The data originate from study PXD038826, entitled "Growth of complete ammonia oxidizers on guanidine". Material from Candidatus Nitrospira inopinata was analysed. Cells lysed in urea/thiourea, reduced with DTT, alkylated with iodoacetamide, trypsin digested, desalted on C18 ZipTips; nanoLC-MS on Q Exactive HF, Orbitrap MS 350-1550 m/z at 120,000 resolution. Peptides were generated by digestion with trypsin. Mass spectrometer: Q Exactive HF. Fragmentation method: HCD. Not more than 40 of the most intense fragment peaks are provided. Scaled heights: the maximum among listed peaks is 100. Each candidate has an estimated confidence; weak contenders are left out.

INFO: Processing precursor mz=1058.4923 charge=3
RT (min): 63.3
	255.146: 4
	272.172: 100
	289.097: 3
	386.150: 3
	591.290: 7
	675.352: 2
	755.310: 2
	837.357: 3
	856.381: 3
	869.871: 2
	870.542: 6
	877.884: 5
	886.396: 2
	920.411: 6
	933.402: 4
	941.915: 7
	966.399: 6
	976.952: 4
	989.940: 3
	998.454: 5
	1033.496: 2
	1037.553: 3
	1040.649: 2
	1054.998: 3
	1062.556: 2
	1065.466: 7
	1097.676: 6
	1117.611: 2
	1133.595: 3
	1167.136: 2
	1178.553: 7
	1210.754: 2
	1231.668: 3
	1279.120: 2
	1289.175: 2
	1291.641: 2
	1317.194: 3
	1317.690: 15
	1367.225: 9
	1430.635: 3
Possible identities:
1) (carb)-GMGPMTHEEREQTLNQLLVEMDGFDPR - unlikely
Marked peaks:
y2: 272.17
y9: 1065.47
y5: 591.29
b16++: 941.92
y10: 1178.55
y8: 966.40
b17++: 998.45
b15++: 877.88
b16-NH3++: 933.40
y2-NH3: 255.15
y7: 837.36
b3: 289.10
b18++: 1055.00
b4: 386.15
b17-NH3++: 989.94
y11: 1291.64